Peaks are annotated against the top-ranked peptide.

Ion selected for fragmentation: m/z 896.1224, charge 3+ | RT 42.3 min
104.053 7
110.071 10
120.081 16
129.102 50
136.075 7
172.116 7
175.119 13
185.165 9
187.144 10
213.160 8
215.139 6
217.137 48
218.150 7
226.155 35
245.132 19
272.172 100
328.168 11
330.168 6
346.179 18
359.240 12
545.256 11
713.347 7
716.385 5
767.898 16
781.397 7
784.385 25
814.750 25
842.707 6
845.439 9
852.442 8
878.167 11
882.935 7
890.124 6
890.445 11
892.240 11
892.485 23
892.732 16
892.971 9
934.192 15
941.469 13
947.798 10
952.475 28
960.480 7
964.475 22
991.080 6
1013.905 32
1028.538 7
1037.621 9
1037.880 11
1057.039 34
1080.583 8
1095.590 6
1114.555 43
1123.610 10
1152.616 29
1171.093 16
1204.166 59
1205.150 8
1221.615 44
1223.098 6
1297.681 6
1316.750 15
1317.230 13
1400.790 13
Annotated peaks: {"175.119": "y1", "359.240": "y3", "716.385": "y6", "845.439": "y7", "960.480": "y8", "767.898": "y13²⁺", "882.935": "y15²⁺", "964.475": "y16²⁺", "1028.538": "y17²⁺", "1057.039": "y18²⁺", "1114.555": "y19²⁺", "1171.093": "y20²⁺", "1221.615": "y21²⁺", "814.750": "y21³⁺", "852.442": "y22³⁺", "245.132": "b2", "346.179": "b3", "328.168": "b3-H2O", "217.137": "a2", "890.124": "prec-H2O³⁺", "890.445": "prec-NH3³⁺", "330.168": "int. TID", "104.053": "Imm-M", "120.081": "Imm-F", "136.075": "Imm-Y"}
Proposed peptides: {"MITIDGKYTEARVFTDELEDLAR": "99%"}
PTMs: none
Molecular formula: C117H188N30O40S
Calculated monoisotopic mass: 2685.3320 Da
Share of listed intensity explained: 39%
Bonds covered: 14 of 22
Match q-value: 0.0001
Protein match: 3'-phosphate/5'-hydroxy nucleic acid ligase (Amuc_0909, B2UQK6)
Residues: 1-23
Probable second peptide in the scan: KSEEAPAAPAPKPDDVVLLEQIRDILQKQADAK/4 at m/z 896.74, with y2 218.150, b5 545.256, b7 713.347, b8 784.385, b10 952.475

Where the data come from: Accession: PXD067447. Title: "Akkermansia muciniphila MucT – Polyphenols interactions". This one is from Akkermansia muciniphila ATCC BAA-835. Recorded for this sample: strain: MucT (ATCC BAA-835); material: cells; medium: basal medium; treatment: vehicle control; time: 12 h. Digestion of the proteins employed trypsin. The instrument was Orbitrap Exploris 480, and the fragmentation method was HCD.